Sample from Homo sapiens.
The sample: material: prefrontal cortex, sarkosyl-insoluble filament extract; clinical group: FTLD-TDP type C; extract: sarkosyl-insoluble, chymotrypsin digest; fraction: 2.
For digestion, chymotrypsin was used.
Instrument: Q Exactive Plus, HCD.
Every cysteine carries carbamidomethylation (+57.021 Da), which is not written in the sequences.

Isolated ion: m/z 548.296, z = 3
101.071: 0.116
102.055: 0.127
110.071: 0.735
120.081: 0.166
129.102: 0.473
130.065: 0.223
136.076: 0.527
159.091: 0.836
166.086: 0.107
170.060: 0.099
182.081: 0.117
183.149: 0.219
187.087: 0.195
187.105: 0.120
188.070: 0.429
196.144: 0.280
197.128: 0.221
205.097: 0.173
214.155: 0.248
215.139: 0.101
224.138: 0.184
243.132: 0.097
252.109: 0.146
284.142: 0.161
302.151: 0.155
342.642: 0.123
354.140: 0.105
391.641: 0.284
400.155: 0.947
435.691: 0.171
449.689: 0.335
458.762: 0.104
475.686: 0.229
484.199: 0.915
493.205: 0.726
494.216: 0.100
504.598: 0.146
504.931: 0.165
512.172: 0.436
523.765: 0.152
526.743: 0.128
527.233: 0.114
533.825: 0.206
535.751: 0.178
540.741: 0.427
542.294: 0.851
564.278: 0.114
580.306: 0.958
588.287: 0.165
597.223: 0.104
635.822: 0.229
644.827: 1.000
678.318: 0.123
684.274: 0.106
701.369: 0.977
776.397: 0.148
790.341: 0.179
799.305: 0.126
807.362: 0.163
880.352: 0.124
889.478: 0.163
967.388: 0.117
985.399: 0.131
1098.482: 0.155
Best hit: QLLEGGEEETLRRL, probability 0.90
Mods: none
Chemical formula: C69H119N21O25
Monoisotopic mass: 1641.8686 Da
Explained intensity: 26%
From protein: Unconventional myosin-Ic (MYO1C, O00159)
Residues: 242-255
Organism: Homo sapiens
Annotated peaks:
* 101.071 = a1
* 102.055 = Imm-E
* 214.155 = a2
* 224.138 = b2-H2O
* 458.762 = y7^2
* 542.294 = precursor-H2O^3
* 580.306 = y10^2
* 635.822 = y11-H2O^2
* 644.827 = y11^2
* 701.369 = y12^2